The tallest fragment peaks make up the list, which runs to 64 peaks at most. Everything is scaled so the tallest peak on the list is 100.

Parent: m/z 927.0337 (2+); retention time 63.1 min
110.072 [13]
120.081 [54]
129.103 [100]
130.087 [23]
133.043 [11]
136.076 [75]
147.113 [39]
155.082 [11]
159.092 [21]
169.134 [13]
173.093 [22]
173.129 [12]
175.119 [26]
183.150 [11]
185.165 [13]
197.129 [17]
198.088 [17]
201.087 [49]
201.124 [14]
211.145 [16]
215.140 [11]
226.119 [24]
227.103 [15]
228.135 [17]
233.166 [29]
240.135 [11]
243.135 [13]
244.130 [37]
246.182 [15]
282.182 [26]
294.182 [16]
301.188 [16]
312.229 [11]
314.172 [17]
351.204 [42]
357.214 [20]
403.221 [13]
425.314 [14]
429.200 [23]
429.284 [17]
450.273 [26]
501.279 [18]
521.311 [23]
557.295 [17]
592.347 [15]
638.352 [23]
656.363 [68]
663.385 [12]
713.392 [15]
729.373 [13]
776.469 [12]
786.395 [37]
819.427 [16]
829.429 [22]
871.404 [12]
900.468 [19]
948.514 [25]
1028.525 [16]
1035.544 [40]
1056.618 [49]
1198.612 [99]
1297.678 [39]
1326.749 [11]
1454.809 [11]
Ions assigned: a2 (173.129), y1 (175.119), b2 (201.124), b3-H2O (282.182), y11 (1056.618), y14 (1326.749), y16 (1454.809)
Top hit: VTVVGAGNVGATAANVIALR (confidence 90%)
Mass error: -0.1 ppm; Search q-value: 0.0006; Precursor neutral mass: 1852.053 Da; Residues the ladder does not order: V1-T2, G5-A6, G7-V9, G10-L19
Likely also present: AELDKVYSGDIAAAVGFK, charge 2, m/z 927.49; its peaks: y1 (147.113), b2 (201.087), y2 (294.182), b3 (314.172), y3 (351.204), b4 (429.200), y4 (450.273), y5 (521.311), b5 (557.295), y6 (592.347), b6 (656.363), y7 (663.385), y8 (776.469), b7 (819.427), y10 (948.514), y11 (1035.544), y12 (1198.612), y13 (1297.678)

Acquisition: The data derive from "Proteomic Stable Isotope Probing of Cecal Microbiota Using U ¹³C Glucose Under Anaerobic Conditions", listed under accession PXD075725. Recorded for this sample: organism: mouse cecal microbiota; treatment: 100% U-13C glucose labelling; medium: deoxygenated M9 medium with 0.3 g/L sodium thioglycolate; setting: anaerobic incubation. Enzymatic digestion was performed using trypsin. The instrument was Orbitrap Fusion Lumos, and the fragmentation method was HCD.